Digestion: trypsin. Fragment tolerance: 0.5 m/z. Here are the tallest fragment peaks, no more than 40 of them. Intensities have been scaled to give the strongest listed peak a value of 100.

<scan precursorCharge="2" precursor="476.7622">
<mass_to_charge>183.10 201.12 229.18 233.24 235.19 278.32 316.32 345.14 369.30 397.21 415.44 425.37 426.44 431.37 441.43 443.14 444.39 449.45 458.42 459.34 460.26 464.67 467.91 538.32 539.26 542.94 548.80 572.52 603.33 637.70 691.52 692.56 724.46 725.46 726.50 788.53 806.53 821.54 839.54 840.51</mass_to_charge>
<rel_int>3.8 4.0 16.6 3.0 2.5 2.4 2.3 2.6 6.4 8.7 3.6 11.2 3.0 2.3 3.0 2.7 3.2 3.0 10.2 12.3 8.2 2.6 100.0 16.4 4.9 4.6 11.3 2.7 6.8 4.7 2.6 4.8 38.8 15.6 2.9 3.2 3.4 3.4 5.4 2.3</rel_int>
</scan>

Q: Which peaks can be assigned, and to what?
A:
| m/z | ion |
|---|---|
| 229.18 | b2 |
| 278.32 | y2 |
| 316.32 | b3 |
| 397.21 | b4-H2O |
| 415.44 | b4 |
| 425.37 | y3 |
| 426.44 | y3 M+1 |
| 467.91 | p-H2O 2+ |
| 538.32 | y4 |
| 539.26 | y4 M+1 |
| 724.46 | y6 |
| 725.46 | y6 M+1 |
| 788.53 | b7-H2O |
| 806.53 | b7 |
| 821.54 | y7-H2O |
| 839.54 | y7 |
| 840.51 | y7 M+1 |

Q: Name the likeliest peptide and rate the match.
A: LDSVLFMK [firm]

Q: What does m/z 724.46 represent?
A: m/z 724.46 is identified as y6, representing the last 6 residues (SVLFMK), charge 1+.